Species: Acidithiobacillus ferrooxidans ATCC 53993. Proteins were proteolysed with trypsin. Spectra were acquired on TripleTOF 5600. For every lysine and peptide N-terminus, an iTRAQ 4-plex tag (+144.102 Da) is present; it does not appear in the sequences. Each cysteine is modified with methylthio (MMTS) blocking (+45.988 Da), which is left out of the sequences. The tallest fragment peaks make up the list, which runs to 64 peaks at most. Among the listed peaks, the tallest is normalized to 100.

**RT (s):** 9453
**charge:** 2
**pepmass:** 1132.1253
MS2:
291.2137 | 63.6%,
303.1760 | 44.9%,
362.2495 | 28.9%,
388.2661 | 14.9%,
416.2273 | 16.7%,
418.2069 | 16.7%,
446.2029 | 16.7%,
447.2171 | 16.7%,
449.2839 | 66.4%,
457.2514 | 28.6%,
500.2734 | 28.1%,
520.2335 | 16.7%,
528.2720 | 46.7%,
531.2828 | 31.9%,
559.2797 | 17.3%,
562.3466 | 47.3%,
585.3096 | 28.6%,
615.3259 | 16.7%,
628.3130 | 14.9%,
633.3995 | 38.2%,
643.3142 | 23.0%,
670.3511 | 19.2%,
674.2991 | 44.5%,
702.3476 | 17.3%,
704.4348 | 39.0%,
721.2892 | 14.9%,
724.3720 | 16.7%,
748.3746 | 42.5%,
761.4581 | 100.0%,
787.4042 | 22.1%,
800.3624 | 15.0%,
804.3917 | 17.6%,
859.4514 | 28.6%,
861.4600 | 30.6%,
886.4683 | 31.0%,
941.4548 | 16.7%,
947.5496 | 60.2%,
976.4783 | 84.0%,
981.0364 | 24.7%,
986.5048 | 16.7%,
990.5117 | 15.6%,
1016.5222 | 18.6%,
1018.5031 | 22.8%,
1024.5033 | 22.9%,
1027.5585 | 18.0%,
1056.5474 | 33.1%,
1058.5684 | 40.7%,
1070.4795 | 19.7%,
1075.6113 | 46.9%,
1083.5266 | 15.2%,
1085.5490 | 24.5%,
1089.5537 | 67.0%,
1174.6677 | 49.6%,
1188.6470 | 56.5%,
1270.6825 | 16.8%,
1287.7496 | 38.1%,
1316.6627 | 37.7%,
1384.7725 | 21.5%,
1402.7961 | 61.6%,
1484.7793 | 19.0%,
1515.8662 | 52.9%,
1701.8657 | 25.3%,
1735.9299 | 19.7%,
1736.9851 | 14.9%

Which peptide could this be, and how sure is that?
SAPGAGYLDLVQSVGAAISAK - almost certain, 99%

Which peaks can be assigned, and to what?
* 291.2137 = y1
* 303.1760 = b2
* 362.2495 = y2
* 446.2029 = int PGAGY
* 449.2839 = y3
* 457.2514 = b4
* 559.2797 = int PGAGYL
* 585.3096 = b6
* 633.3995 = y5
* 704.4348 = y6
* 748.3746 = b7
* 761.4581 = y7
* 861.4600 = b8
* 947.5496 = y9
* 976.4783 = b9
* 981.0364 = y19++
* 1058.5684 = y10-NH3
* 1075.6113 = y10
* 1089.5537 = b10
* 1174.6677 = y11
* 1188.6470 = b11
* 1287.7496 = y12
* 1316.6627 = b12
* 1384.7725 = y13-H2O
* 1402.7961 = y13
* 1484.7793 = b14-H2O
* 1515.8662 = y14
* 1701.8657 = b17
* 1735.9299 = y16

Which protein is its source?
Fructose-bisphosphate aldolase (DN052_07805, A0A2W1KP96), residues 250 to 270.

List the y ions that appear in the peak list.
y1, y2, y3, y5, y6, y7, y9, y10, y11, y12, y13, y14, y16 and y19.

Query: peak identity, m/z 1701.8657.
m/z 1701.8657 is due to b17, that is, the first 17 residues (SAPGAGYLDLVQSVGAA), charge 1+.

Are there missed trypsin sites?
Missed sites: 0.